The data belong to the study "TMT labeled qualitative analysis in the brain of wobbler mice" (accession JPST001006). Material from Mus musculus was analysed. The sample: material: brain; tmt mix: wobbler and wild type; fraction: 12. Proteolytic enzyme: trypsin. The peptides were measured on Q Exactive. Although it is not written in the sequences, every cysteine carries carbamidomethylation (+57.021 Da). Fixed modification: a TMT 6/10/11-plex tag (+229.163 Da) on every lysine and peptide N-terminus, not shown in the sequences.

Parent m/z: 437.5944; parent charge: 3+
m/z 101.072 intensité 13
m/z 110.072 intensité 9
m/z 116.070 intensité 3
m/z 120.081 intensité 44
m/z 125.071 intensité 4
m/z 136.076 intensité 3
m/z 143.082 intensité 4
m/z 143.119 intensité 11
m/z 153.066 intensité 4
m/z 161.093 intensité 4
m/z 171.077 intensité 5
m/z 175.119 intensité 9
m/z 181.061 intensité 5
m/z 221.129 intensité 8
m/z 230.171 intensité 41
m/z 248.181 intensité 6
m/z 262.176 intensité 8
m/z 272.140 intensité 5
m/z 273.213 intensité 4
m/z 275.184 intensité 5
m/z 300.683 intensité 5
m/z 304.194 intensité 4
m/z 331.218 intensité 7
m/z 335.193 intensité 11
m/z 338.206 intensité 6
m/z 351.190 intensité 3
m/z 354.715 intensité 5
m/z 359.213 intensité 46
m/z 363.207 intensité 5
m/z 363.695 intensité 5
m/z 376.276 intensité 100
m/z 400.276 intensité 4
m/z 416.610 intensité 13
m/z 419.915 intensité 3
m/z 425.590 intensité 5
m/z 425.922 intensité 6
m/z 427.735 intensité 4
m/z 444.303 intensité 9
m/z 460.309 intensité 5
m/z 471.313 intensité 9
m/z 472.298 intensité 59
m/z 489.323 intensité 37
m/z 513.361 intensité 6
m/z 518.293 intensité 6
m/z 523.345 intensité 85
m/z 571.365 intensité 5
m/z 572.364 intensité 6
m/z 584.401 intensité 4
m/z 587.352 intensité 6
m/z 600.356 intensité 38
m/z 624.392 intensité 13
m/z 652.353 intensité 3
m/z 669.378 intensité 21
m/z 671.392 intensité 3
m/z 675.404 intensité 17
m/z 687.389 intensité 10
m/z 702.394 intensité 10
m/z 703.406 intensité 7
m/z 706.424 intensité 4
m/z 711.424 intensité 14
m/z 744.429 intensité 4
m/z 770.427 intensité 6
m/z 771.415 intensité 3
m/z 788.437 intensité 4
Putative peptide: ELQSTFK - high, 99%
Mods: only the fixed ones
Molecular formula: C54[13C]8H101N11[15N]2O17
Calculated mass: 1309.7647 Da
Backbone bonds with an ion: 6 of 6
Organism: Mus musculus
Neutral mass: 1309.761 Da
Residues whose order the peaks leave open: none
Assignments:
- 101.072: imm Q
- 120.081: imm F
- 230.171: whole tag
- 262.176: y2++
- 331.218: a1
- 359.213: b1
- 376.276: y1
- 444.303: a2
- 472.298: b2
- 523.345: y2
- 572.364: a3
- 600.356: b3
- 624.392: y3
- 669.378: b4-H2O
- 687.389: b4
- 711.424: y4
- 770.427: b5-H2O
- 771.415: b5-NH3
- 788.437: b5